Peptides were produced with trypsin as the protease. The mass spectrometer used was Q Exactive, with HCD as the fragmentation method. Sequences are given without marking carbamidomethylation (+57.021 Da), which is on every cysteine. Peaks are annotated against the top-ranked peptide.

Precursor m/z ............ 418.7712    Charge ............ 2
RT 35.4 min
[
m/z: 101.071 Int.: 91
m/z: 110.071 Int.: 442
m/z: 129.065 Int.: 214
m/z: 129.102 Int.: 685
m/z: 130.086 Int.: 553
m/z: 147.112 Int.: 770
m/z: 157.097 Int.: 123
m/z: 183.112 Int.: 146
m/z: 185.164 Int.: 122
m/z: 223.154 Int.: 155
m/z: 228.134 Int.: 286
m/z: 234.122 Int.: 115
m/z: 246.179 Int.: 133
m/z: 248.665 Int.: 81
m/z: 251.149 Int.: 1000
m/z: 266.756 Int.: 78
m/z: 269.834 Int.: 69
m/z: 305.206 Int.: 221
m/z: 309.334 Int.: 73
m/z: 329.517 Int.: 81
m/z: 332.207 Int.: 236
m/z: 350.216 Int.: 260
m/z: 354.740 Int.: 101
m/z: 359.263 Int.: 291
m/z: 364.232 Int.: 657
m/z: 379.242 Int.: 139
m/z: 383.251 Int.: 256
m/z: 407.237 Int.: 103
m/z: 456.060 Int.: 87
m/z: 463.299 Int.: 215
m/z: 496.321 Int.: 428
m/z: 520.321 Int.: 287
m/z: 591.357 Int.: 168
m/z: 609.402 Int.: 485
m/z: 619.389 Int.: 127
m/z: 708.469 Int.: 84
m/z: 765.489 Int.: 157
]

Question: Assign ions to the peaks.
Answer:
101.07 → a2
110.07 → imm(H)
129.07 → b2
129.10 → y1-H2O
130.09 → y1-NH3
147.11 → y1
157.10 → internal GV
223.15 → internal IH-CO
228.13 → b3
246.18 → y2
248.67 → y4²⁺
251.15 → internal IH
305.21 → y5²⁺
350.22 → internal VIH
354.74 → y6²⁺
359.26 → y3
364.23 → internal IHL
383.25 → y7²⁺
407.24 → internal GVIH
463.30 → internal VIHL
496.32 → y4
591.36 → b6
609.40 → y5
708.47 → y6
765.49 → y7

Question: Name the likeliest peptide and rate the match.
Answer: AGVIHLVK
Assignment confidence: confident

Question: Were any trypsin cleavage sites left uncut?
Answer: None were missed.

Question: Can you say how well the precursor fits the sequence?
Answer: We calculate m/z 418.7713, so the error is -0.2 ppm.

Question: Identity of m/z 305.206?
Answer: m/z 305.206 is y5²⁺: the last 5 residues (IHLVK), charge 2+.

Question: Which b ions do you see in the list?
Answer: b2, b3 and b6.